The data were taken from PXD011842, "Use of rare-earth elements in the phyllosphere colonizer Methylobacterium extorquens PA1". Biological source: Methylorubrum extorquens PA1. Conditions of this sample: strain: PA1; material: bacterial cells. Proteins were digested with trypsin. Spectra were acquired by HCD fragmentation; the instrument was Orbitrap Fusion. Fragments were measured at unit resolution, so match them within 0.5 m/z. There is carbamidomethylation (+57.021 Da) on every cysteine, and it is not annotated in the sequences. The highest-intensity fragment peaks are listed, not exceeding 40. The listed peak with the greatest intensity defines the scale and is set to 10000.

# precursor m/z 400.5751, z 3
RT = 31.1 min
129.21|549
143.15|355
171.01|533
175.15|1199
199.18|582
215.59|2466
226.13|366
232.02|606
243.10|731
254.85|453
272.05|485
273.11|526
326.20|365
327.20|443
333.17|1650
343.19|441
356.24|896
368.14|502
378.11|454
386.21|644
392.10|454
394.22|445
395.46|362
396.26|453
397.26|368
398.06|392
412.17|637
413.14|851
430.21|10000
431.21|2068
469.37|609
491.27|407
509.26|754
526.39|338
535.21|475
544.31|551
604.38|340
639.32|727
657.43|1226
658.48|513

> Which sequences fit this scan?
1. NKIISTIPTGR (0.99)

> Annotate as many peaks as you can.
y4 (430.21), y4²⁺ (215.59), y4+i (431.21), y3 (333.17), b6 (657.43), y1 (175.15), b3 (356.24), y4-NH3 (413.14), b2 (243.10), b4 (469.37), b6+i (658.48)

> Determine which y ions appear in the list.
y1, y3 and y4.

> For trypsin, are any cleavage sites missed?
1 altogether: after K2.

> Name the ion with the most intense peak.
m/z 430.21 is y4: the last 4 residues (PTGR), charge 1+.